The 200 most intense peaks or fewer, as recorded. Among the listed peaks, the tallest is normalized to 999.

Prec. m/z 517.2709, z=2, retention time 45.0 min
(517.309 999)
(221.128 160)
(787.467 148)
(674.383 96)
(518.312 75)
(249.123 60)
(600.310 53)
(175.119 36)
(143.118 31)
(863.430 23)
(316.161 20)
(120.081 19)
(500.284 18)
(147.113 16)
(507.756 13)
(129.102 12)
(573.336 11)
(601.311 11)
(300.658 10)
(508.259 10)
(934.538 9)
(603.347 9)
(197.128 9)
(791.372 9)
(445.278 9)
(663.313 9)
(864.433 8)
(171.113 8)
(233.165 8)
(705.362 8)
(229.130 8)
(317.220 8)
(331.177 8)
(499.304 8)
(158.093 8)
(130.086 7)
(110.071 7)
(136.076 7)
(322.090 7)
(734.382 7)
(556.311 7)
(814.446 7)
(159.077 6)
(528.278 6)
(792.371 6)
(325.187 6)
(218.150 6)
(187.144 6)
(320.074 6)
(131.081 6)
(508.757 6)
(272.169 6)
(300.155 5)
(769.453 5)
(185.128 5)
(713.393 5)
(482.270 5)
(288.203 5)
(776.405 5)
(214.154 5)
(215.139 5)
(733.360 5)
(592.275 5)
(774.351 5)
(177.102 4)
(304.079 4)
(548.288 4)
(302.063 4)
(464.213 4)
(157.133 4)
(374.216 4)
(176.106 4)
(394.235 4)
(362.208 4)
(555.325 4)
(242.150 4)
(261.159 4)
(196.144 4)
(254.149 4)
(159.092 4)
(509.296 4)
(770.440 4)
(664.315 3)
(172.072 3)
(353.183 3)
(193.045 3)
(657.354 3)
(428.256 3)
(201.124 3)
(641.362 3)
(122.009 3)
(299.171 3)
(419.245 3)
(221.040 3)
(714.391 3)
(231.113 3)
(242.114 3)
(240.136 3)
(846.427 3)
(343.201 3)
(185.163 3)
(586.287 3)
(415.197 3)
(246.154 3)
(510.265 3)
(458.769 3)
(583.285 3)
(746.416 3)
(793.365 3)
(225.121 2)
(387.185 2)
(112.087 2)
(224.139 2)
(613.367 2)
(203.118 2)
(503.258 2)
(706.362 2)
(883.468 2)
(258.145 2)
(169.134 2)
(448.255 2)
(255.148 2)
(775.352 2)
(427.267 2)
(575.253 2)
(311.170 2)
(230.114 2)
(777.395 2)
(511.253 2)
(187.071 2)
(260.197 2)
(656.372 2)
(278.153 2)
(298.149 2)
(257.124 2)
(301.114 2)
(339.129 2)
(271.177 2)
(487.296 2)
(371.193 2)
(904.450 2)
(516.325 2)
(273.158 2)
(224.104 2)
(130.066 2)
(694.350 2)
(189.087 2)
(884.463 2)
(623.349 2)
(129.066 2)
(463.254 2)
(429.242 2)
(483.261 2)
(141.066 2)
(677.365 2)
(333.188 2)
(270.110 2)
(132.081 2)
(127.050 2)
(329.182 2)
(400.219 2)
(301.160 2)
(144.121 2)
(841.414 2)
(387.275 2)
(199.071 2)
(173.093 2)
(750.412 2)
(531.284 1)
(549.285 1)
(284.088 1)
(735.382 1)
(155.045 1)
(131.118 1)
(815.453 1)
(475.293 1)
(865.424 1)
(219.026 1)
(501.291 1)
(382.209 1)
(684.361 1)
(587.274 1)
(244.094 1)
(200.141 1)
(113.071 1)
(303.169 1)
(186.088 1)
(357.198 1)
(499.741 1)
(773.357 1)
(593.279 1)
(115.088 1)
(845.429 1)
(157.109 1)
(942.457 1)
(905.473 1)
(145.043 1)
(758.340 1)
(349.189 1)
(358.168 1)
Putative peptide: GISALQGEMK
Probability correct: 90%
Modified residues: none
Calculated monoisotopic mass: 1032.5274 Da
Precursor error: -0.1 ppm
Intensity explained: 6%
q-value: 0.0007
Protein match: Conserved oligomeric Golgi complex subunit 1 (Cog1, A0A8I6AFV4)
Protein positions: 328-337
Protein's organism: Rattus norvegicus
Residues the ladder does not order: G1-I2, G7-E8
Peaks accounted for: 143.118 a2, 863.430 y8, 147.113 y1, 129.102 y1-H2O, 864.433 y8 isotope, 171.113 b2, 705.362 y6, 130.086 y1-NH3, 776.405 y7, 592.275 y5, 464.213 y4, 353.183 y6++, 240.136 b3-H2O, 706.362 y6 isotope, 258.145 b3, 575.253 y5-NH3, 311.170 b4-H2O, 278.153 y2, 329.182 b4, 144.121 a2 isotope, 593.279 y5 isotope, 845.429 y8-H2O

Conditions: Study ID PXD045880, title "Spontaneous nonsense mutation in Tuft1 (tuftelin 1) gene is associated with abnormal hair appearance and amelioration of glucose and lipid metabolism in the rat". The sample was taken from Rattus norvegicus. Conditions of this sample: strain: BXH6 recombinant inbred; material: liver; genotype: Tuft1 nonsense mutant. Digestion protease: trypsin. Spectra were recorded on Orbitrap Exploris 480 using HCD fragmentation.